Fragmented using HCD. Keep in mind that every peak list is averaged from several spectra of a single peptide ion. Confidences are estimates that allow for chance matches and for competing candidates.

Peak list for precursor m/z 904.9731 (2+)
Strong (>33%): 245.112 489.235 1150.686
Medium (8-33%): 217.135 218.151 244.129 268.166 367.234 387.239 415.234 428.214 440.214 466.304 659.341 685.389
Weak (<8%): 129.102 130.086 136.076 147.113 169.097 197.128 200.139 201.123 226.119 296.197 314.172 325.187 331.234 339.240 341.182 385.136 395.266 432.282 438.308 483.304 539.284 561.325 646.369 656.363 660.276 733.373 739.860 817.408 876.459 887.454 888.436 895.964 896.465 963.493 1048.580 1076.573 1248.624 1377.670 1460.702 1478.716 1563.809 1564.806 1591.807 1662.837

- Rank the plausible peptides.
  1) RNVLYTESIGDETIAK | firm

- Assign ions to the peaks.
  {"147.113": "y1", "218.151": "y2", "331.234": "y3", "432.282": "y4", "561.325": "y5", "733.373": "y7", "483.304": "b4", "646.369": "b5", "876.459": "b7", "963.493": "b8", "1076.573": "b9", "1248.624": "b11", "1377.670": "b12", "1478.716": "b13", "739.860": "b13 2+", "1591.807": "b14", "1662.837": "b15", "129.102": "y1-H2O", "130.086": "y1-NH3", "200.139": "y2-H2O", "201.123": "y2-NH3", "1460.702": "b13-H2O", "1048.580": "a9", "1563.809": "a14", "895.964": "precursor-H2O 2+", "896.465": "precursor-NH3 2+", "136.076": "Imm-Y", "1564.806": "a14 iso1"}

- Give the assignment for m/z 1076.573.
  Assignment for m/z 1076.573: b9, i.e. the first 9 residues (RNVLYTESI), charge 1+.

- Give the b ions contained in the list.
  b4, b5, b7, b8, b9, b11, b12, b13, b14 and b15.